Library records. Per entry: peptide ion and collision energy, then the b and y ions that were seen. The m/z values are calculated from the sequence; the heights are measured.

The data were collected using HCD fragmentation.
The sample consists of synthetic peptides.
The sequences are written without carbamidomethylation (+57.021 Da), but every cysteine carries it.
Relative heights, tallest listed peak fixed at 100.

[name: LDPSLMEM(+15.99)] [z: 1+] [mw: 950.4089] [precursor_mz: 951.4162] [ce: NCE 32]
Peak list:
166.053 <100.0> y1;
295.096 <63.0> y2;
413.203 <25.0> b4;
426.136 <62.0> y3;
526.287 <51.0> b5;
539.220 <23.0> y4;
657.328 <33.0> b6;
723.305 <89.0> y6;
786.370 <13.0> b7

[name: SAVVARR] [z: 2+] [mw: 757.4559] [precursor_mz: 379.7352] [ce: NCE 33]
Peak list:
159.076 <55.0> b2;
175.119 <100.0> y1;
251.166 <14.0> y4^2;
258.145 <31.0> b3;
300.701 <36.0> y5^2;
331.220 <4.0> y2;
336.219 <25.0> y6^2;
357.213 <5.0> b4;
402.257 <24.0> y3;
428.250 <1.0> b5;
501.326 <38.0> y4;
584.352 <18.0> b6;
600.394 <18.0> y5;
671.431 <2.0> y6

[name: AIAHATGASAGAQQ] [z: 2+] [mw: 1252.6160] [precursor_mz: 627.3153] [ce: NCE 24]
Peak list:
147.076 <100.0> y1;
185.128 <4.0> b2;
256.166 <2.0> b3;
275.135 <59.0> y2;
346.172 <13.0> y3;
393.224 <5.0> b4;
403.194 <25.0> y4;
426.222 <7.0> b10^2;
454.733 <44.0> b11^2;
464.262 <11.0> b5;
474.231 <13.0> y5;
490.251 <39.0> b12^2;
535.255 <2.0> y12^2;
554.281 <30.0> b13^2;
561.263 <19.0> y6;
565.309 <16.0> b6;
622.331 <7.0> b7;
632.300 <2.0> y7;
689.321 <6.0> y8;
693.368 <37.0> b8;
780.400 <25.0> b9;
790.369 <2.0> y9;
851.437 <39.0> b10;
861.406 <1.0> y10;
908.458 <41.0> b11;
979.496 <92.0> b12;
998.465 <2.0> y11;
1069.502 <3.0> y12;
1107.554 <90.0> b13

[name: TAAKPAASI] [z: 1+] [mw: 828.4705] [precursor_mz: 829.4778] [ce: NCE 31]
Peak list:
173.092 <12.0> b2;
244.129 <15.0> b3;
290.171 <6.0> y3;
372.224 <11.0> b4;
458.261 <100.0> y5;
469.277 <9.0> b5;
540.314 <10.0> b6;
586.356 <22.0> y6;
611.351 <21.0> b7;
657.393 <10.0> y7;
698.383 <8.0> b8

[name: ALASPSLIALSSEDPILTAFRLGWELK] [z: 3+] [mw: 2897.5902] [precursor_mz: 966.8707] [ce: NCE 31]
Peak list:
147.113 <13.0> y1;
185.128 <56.0> b2;
256.166 <31.0> b3;
260.197 <14.0> y2;
343.198 <23.0> b4;
389.239 <2.0> y3;
440.250 <2.0> b5;
527.282 <7.0> b6;
575.319 <2.0> y4;
610.843 <2.0> y10^2;
632.340 <6.0> y5;
640.366 <16.0> b7;
667.385 <9.0> y11^2;
745.424 <3.0> y6;
753.451 <15.0> b8;
772.453 <54.0> y13^2;
824.488 <10.0> b9;
829.967 <12.0> y14^2;
894.488 <10.0> y15^2;
901.525 <8.0> y7;
938.004 <30.0> y16^2;
981.520 <60.0> y17^2;
1038.062 <52.0> y18^2;
1048.594 <8.0> y8;
1073.581 <100.0> y19^2;
1119.631 <55.0> y9;
1130.123 <51.0> y20^2;
1186.665 <14.0> y21^2;
1220.679 <20.0> y10;
1230.181 <12.0> y22^2;
1278.707 <64.0> y23^2;
1322.223 <10.0> y24^2;
1333.763 <14.0> y11;
1357.742 <11.0> y25^2;
1543.900 <25.0> y13

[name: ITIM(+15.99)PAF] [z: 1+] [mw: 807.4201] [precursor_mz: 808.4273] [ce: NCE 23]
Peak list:
328.223 <3.0> b3;
334.176 <24.0> y3;
475.258 <100.0> b4;
481.212 <20.0> y4;
572.311 <2.0> b5;
594.296 <9.0> y5;
643.348 <20.0> b6;
695.343 <2.0> y6

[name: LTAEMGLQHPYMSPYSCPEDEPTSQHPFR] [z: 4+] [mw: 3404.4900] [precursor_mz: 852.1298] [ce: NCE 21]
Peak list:
175.119 <4.4> y1;
215.139 <71.1> b2;
286.176 <4.4> b3;
415.219 <22.2> b4;
419.240 <15.6> y3;
485.249 <13.3> y8^2;
546.259 <13.3> b5;
549.770 <6.7> y9^2;
556.299 <4.4> y4;
603.281 <4.4> b6;
607.283 <4.4> y10^2;
621.303 <2.2> b11^2;
649.616 <20.0> y16^3;
686.823 <4.4> b12^2;
716.365 <4.4> b7;
720.331 <31.1> y12^2;
730.339 <6.7> b13^2;
771.390 <4.4> y6;
800.346 <13.3> y13^2;
809.012 <11.1> y20^3;
854.699 <8.9> y21^3;
897.385 <4.4> y22^3;
954.087 <62.2> y24^3;
969.490 <13.3> y8;
973.921 <15.6> y16^2;
981.482 <4.4> b9;
997.767 <42.2> y25^3;
1017.437 <8.9> y17^2;
1040.781 <20.0> y26^3;
1064.460 <100.0> y27^3;
1082.957 <2.2> y18^2;
1098.143 <26.7> y28^3;
1213.015 <8.9> y20^2;
1439.655 <6.7> y12

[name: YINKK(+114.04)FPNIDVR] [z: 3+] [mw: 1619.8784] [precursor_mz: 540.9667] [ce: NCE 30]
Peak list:
175.119 <18.0> y1;
274.187 <90.0> y2;
277.155 <15.0> b2;
357.201 <32.0> y6^2;
389.214 <13.0> y3;
454.753 <6.0> b6^2;
502.298 <17.0> y4;
503.279 <12.0> b7^2;
615.851 <21.0> y9^2;
616.341 <40.0> y5;
672.873 <64.0> y10^2;
713.394 <100.0> y6;
729.415 <19.0> y11^2;
761.430 <6.0> b5;
860.462 <23.0> y7;
908.499 <18.0> b6;
1102.600 <10.0> y8

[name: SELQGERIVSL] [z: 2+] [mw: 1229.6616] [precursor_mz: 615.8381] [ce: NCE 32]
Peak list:
132.102 <17.0> y1;
217.082 <77.0> b2;
219.134 <51.0> y2;
330.166 <15.0> b3;
400.698 <12.0> b7^2;
451.259 <2.0> y8^2;
457.241 <5.0> b8^2;
458.225 <3.0> b4;
587.388 <10.0> y5;
716.430 <8.0> y6;
773.452 <100.0> y7;
800.390 <19.0> b7;
901.510 <67.0> y8;
913.474 <24.0> b8;
1012.542 <41.0> b9;
1014.594 <35.0> y9;
1099.574 <9.0> b10

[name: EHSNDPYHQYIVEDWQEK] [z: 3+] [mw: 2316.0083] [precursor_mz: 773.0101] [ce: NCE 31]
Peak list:
147.113 <40.0> y1;
267.109 <100.0> b2;
276.155 <26.0> y2;
354.141 <7.0> b3;
404.214 <12.0> y3;
490.696 <18.0> b8^2;
554.726 <16.0> b9^2;
583.211 <28.0> b5;
590.293 <38.0> y4;
605.293 <15.0> y9^2;
636.257 <16.0> b10^2;
692.799 <16.0> b11^2;
705.320 <18.0> y5;
737.852 <13.0> y11^2;
742.334 <9.0> b12^2;
834.363 <25.0> y6;
843.327 <18.0> b7;
867.910 <18.0> y13^2;
933.431 <50.0> y7;
980.386 <11.0> b8;
1025.961 <18.0> y16^2;
1046.515 <27.0> y8;
1209.579 <27.0> y9;
1337.637 <9.0> y10

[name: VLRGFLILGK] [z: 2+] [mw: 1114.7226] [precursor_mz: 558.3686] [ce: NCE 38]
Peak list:
147.113 <34.0> y1;
204.134 <75.0> y2;
213.160 <3.0> b2;
287.179 <1.0> b5^2;
317.218 <28.0> y3;
369.261 <7.0> b3;
426.282 <2.0> b4;
430.302 <3.0> y4;
573.351 <17.0> b5;
686.435 <100.0> b6;
799.519 <84.0> b7;
912.603 <21.0> b8;
969.624 <14.0> b9